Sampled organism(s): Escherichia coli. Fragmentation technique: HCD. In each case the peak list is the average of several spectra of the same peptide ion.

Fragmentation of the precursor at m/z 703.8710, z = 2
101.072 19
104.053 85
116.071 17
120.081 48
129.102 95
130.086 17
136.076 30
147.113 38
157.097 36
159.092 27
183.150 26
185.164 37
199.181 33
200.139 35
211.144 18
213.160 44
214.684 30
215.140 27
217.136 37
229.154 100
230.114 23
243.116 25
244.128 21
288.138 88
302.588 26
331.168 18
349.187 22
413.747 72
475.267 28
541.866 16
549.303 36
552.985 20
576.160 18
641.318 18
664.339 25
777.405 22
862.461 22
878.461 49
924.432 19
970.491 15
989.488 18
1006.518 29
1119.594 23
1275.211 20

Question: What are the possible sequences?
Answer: GVMLQTLDSLW[Oxidation]K (almost certain, 99%)

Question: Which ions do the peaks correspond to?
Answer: Imm-Q 101.072, Imm-M 104.053, a2 129.102, y1-NH3 130.086, y1 147.113, b2 157.097, Imm-W 159.092, internal-TL 215.140, internal-QT 230.114, b3 288.138, y2 349.187, y4 549.303, y7 878.461, y8-NH3 989.488, y8 1006.518, y9 1119.594

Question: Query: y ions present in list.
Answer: y1, y2, y4, y7, y8 and y9.